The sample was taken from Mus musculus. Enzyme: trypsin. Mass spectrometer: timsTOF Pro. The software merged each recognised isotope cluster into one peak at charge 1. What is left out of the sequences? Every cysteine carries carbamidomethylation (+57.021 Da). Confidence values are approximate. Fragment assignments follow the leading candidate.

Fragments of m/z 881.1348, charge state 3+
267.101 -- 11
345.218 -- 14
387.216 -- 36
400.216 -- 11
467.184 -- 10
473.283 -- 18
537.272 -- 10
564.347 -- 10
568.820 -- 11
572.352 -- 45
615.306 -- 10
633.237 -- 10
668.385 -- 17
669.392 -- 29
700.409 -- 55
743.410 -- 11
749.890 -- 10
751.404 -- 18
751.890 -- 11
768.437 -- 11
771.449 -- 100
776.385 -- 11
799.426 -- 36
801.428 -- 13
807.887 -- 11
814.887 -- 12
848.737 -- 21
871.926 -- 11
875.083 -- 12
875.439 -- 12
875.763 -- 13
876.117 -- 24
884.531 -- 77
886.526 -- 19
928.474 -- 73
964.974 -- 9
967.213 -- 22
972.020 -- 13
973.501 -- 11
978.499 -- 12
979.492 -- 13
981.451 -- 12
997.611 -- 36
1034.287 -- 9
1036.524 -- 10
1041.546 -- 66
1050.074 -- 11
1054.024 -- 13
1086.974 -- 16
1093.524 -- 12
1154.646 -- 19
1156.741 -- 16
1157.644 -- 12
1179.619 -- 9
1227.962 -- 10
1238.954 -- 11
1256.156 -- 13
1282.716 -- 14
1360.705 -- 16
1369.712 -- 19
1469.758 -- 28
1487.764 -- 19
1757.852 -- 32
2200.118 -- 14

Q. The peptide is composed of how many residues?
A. Peptide length = 23 residues.

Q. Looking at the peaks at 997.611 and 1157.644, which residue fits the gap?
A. The difference is 160.033, which corresponds to cysteine (C) with carbamidomethylation, residue mass 160.031.

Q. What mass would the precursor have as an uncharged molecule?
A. Neutral mass = 3 × (m/z − 1.00728) = 2640.383 Da.

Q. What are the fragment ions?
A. 771.45 = y7; 884.53 = y8; 928.47 = b8; 1041.55 = b9; 700.41 = y6; 572.35 = y5; 997.61 = y9; 799.43 = b7; 387.22 = b3; 1757.85 = b15; 1469.76 = y13-H2O; 1369.71 = b12; 1487.76 = y13; 1154.65 = b10; 473.28 = y4; 668.39 = b6; 345.22 = y3; 1282.72 = b11; 1157.64 = y10; 978.50 = y17-H2O 2+; 568.82 = b10-H2O 2+; 400.22 = b7 2+

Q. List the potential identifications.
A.
  RVMPALMEIIQSDCILAQVQAVR [near certain]

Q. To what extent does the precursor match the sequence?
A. theoretical_mz=881.1377; error=-3.3 ppm.

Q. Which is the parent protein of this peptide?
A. Armadillo repeat-containing protein 12 (Armc12, Q80X86), residues 189 to 211.